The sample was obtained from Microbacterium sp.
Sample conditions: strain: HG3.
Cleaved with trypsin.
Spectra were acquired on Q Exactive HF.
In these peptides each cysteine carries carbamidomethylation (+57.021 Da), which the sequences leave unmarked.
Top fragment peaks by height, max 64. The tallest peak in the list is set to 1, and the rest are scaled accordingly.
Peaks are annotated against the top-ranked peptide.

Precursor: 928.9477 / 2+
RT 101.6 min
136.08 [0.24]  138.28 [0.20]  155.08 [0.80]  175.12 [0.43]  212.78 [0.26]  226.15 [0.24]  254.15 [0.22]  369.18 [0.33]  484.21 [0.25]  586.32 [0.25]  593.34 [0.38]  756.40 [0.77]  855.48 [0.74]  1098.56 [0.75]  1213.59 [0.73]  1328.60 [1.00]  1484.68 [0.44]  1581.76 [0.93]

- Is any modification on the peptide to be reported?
  Nope.

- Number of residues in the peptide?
  A total of 17 residues.

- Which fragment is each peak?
  175.12 is y1; 593.34 is y5; 756.40 is y6; 855.48 is y7; 1098.56 is y9; 1213.59 is y10; 1328.60 is y11; 1484.68 is y13; 1581.76 is y14; 155.08 is internal PG; 254.15 is internal PGV; 369.18 is internal PGVD; 484.21 is internal PGVDD; 136.08 is imm Y

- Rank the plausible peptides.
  {"GAFPGVDDNEVYSFLAR": 0.99}